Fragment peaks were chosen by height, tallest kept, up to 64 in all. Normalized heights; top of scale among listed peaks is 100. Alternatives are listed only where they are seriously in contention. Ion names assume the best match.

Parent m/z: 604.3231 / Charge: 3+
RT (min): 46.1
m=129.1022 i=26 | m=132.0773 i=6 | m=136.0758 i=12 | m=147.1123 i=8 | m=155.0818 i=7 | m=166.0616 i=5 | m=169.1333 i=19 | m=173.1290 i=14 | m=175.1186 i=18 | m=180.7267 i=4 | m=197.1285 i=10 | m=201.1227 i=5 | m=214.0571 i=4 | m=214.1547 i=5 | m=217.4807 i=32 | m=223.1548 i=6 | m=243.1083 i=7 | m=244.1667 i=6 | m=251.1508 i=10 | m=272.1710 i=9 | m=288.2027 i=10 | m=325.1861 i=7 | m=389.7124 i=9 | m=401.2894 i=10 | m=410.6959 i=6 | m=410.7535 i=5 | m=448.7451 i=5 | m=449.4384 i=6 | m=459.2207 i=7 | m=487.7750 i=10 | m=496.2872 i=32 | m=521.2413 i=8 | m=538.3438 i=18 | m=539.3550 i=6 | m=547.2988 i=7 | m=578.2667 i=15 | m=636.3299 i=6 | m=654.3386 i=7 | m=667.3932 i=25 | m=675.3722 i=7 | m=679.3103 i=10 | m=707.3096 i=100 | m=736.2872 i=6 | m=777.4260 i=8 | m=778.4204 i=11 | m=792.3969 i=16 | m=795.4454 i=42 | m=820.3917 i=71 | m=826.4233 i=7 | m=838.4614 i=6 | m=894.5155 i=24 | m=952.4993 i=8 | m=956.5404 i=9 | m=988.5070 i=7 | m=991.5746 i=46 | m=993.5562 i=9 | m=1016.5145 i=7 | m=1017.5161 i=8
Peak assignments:
y1 175.12
y2 288.20
y3 401.29
y4 538.34
y5 667.39
y6 795.45
y7 894.52
y8 991.57
y8^2+ 496.29
b4 521.24
b5 578.27
b6 707.31
b7 820.39
b7^2+ 410.70
b8^2+ 459.22
b9 1016.51
y6-18 777.43
y6-17 778.42
y6-17^2+ 389.71
y8-17^2+ 487.78
a6 679.31
a7 792.40
int. PV-28 169.13
int. PV 197.13
int. HL-28 223.15
int. HL 251.15
int. PVQ 325.19
immonium Y 136.08
b9 isotope 1017.52
Peptide candidates:
1. RSNYGELPVQEHLLR	99%
Mods: none
Formula: C79H127N25O24
Mass error: -0.6 ppm
Matched intensity: 71%
Cleavages seen: 11 of 14
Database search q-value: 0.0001
Protein: Cytospin-A (Specc1l, Q2KN98)
Protein positions: 906-920

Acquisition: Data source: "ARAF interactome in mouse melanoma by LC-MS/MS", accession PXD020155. This one is from Mus musculus. Sample details: strain: NRAS-mutated mouse melanoma cells; material: cultured melanoma cells; medium: HAM F-12 with 10% fetal bovine serum; extract: anti-ARAF immunoprecipitation, on-bead tryptic digest. Peptides were produced with trypsin as the protease. The measurements used Q Exactive HF-X as the mass spectrometer and HCD for fragmentation.